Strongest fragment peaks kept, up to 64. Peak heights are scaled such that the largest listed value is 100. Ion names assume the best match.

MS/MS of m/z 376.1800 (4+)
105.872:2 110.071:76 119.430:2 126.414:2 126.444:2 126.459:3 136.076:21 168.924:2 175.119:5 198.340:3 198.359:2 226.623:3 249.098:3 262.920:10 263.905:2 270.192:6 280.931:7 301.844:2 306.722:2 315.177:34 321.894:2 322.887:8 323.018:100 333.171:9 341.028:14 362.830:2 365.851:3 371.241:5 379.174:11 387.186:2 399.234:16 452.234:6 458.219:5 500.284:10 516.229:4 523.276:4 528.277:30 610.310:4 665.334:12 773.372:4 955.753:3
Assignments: 110.071 [immonium H] | 136.076 [immonium Y] | 175.119 [y1] | 270.192 [b2] | 315.177 [y3-CH4SO] | 333.171 [b5^2] | 371.241 [a3] | 379.174 [y3] | 399.234 [b3] | 452.234 [y4-CH4SO] | 458.219 [b7^2] | 500.284 [a4] | 516.229 [y4] | 523.276 [y5-CH4SO] | 528.277 [b4] | 665.334 [b5] | 773.372 [y7-CH4SO]
Putative IDs:
1. RLEEHYSAHGM(ox)R	99%
Modifications: oxidation on M11 | Theoretical neutral mass: 1500.6892 Da | Backbone bonds with an ion: 8 of 11 | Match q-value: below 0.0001 | Organism: Sordaria macrospora | Order not fixed by the main ion series: R1-L2, Y6-S7, G10-M11

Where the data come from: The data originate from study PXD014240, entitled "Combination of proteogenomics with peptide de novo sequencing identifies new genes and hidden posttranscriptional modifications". The origin of the sample is Sordaria macrospora. Experimental condition: strain: R19027 (wild type); genotype: wild type; genome: PRJNA391581; material: mycelium; time: 7 days; medium: BMM liquid medium; method: trypsin digestion, pH 8. Protein digestion was performed with trypsin.